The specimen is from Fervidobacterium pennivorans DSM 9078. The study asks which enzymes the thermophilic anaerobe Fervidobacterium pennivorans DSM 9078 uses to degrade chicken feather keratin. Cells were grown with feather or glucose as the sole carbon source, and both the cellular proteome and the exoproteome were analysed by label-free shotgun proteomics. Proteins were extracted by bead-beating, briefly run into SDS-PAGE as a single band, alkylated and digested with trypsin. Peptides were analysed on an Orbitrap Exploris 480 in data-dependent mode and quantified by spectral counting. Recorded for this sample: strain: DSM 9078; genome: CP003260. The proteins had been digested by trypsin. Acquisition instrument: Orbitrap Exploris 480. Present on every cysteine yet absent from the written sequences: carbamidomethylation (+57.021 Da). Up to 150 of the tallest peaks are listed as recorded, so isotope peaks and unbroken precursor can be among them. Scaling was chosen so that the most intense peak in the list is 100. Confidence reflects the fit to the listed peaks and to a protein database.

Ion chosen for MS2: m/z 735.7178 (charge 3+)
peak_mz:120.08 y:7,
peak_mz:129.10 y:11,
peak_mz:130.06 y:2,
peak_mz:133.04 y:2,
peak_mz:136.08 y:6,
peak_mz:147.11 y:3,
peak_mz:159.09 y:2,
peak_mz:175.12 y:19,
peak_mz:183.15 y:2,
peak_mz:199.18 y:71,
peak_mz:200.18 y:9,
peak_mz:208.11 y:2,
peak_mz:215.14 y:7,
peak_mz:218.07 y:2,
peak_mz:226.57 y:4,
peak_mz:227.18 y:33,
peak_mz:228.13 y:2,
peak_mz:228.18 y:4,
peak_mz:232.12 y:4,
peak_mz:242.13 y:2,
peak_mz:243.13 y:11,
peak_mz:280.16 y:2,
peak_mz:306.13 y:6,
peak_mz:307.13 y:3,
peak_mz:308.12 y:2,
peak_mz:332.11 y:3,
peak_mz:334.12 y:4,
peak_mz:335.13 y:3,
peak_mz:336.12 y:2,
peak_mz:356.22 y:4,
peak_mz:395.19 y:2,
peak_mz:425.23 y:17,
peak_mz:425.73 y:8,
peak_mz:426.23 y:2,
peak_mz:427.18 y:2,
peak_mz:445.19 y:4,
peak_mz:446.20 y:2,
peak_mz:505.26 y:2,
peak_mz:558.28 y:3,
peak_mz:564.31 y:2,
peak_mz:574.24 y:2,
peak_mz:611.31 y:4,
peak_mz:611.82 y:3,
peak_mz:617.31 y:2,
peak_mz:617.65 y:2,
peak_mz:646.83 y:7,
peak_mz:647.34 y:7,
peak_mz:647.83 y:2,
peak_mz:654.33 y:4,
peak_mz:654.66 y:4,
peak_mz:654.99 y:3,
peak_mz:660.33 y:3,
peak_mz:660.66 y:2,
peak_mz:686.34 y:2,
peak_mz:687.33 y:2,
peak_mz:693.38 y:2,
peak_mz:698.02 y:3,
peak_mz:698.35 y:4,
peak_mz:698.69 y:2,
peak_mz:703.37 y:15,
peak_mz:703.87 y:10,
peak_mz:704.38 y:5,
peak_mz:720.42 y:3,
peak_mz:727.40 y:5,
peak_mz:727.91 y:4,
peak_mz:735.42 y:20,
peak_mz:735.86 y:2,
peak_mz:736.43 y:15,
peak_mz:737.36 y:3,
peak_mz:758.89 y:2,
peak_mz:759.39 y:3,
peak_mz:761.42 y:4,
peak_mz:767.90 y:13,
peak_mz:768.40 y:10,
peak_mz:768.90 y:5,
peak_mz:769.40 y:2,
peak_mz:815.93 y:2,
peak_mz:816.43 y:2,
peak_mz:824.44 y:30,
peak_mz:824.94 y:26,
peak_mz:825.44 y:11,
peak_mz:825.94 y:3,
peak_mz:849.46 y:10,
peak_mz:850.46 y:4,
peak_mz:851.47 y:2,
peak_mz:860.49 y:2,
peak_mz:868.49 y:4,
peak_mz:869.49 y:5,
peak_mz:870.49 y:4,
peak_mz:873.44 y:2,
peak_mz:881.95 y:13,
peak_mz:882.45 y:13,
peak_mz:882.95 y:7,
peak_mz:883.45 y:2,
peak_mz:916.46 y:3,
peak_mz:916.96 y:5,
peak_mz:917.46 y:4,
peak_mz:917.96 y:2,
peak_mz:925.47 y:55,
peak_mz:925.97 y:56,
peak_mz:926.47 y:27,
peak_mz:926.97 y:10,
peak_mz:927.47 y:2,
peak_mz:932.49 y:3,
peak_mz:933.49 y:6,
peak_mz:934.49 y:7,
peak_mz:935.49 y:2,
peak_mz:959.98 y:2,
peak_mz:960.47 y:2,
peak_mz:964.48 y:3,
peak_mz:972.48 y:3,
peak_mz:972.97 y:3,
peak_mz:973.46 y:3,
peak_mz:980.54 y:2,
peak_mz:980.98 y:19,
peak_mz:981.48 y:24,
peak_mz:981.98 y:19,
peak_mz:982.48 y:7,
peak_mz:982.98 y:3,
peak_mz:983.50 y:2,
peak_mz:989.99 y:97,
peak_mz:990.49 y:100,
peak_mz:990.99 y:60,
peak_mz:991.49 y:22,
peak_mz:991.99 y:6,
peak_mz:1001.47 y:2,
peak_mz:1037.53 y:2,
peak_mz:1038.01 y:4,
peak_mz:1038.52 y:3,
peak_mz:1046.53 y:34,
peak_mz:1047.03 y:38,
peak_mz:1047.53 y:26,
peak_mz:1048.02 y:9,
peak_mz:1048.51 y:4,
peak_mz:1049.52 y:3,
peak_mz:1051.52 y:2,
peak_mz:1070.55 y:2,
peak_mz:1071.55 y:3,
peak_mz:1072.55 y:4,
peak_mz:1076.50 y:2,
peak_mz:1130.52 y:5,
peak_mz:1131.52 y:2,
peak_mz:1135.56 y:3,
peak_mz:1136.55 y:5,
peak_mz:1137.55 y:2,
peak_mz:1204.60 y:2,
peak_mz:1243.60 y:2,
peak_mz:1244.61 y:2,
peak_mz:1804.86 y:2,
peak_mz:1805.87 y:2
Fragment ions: y1 (175.12), y4 (564.31), y5 (720.42), y6 (849.46), y6++ (425.23), y7 (964.48), y9++ (611.31), y10++ (646.83), y11++ (703.37), y12++ (767.90), y13++ (824.44), y14++ (881.95), y15++ (925.47), y15+++ (617.31), y16++ (989.99), y16+++ (660.33), y17++ (1046.53), y17+++ (698.02), b2 (227.18), b3 (356.22), b5 (558.28), y8-NH3 (1076.50), y9-NH3 (1204.60), y12-H2O++ (758.89), y12-NH3++ (759.39), y13-NH3++ (815.93), y14-NH3++ (873.44), y15-H2O++ (916.46), y15-NH3++ (916.96), y16-H2O++ (980.98), y17-H2O++ (1037.53), y17-NH3++ (1038.01), a2 (199.18), internal-LE-CO (215.14), internal-LE (243.13), internal-ESD (332.11), internal-LESD (445.19), imm(F) (120.08), a2 13C (200.18), b2 13C (228.18), y6++ 13C (425.73), y6++ 13C2 (426.23), internal-LESD 13C (446.20), y9++ 13C (611.82), y15+++ 13C (617.65), y10++ 13C (647.34), y10++ 13C2 (647.83), y17+++ 13C (698.35), y17+++ 13C2 (698.69), y11++ 13C (703.87), y11++ 13C2 (704.38), y12++ 13C (768.40), y12++ 13C2 (768.90), y12++ 13C3 (769.40), y13-NH3++ 13C (816.43), y13++ 13C (824.94), y13++ 13C2 (825.44), y13++ 13C3 (825.94), y6 13C (850.46), y14++ 13C (882.45), y14++ 13C2 (882.95), y14++ 13C3 (883.45), y15-NH3++ 13C (917.46), y15-NH3++ 13C2 (917.96), y15++ 13C (925.97), y15++ 13C2 (926.47), y15++ 13C3 (926.97), y16-H2O++ 13C (981.48), y16-H2O++ 13C2 (981.98), y16-H2O++ 13C3 (982.48), y16++ 13C (990.49), y16++ 13C2 (990.99), y16++ 13C3 (991.49), y17-NH3++ 13C (1038.52), y17++ 13C (1047.03), y17++ 13C2 (1047.53), y17++ 13C3 (1048.02)
Leading candidate: ILESDLELAKEDERFLER
Probability: 99%
Lower-ranked matches: none in contention
Monoisotopic mass: 2204.1325 Da; Bond coverage: 14 of 17; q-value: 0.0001; Protein: CRISPR-associated protein, Cmr2 family (Ferpe_1536, H9UDL1); Location: 748-765; Protein's organism: Fervidobacterium pennivorans; Precursor neutral mass: 2204.132 Da